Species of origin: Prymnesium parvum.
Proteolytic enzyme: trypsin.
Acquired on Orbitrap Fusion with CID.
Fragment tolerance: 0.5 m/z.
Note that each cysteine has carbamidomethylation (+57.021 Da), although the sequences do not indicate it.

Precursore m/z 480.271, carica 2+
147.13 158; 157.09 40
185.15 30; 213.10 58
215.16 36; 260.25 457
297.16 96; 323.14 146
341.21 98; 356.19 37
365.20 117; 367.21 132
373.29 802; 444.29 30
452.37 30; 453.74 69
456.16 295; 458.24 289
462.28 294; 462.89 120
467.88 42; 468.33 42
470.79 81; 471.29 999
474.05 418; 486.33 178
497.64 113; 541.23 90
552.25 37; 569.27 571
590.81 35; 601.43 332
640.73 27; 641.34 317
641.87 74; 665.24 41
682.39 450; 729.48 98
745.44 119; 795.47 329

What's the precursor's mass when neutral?
The m/z less the proton mass (1.00728), all multiplied by 2, is 958.527 Da.

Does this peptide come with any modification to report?
No, nothing to report.

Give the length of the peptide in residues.
A total of 8 residues.

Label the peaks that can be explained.
y(1) (147.13); y(2) (260.25); y(3) (373.29); y(4) (486.33); y(5) (601.43); y(6) (729.48); y(6)^2+ (365.20); b(4) (474.05); y(4)-H2O (468.33); b(2)-H2O (213.10); b(3)-H2O (341.21); b(4)-H2O (456.16); b(5)-H2O (569.27); b(6)-H2O (682.39); b(7)-H2O (795.47); p-H2O^2+ (471.29)

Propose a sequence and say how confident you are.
{"ETQDLLLK": "firm"}

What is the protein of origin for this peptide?
V-type proton ATPase subunit a (AB1Y20_021583, A0AB34JLY0), residues 108 to 115.

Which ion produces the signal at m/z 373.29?
Assignment for m/z 373.29: y(3), i.e. the last 3 residues (LLK), charge 1+.

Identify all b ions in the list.
b4.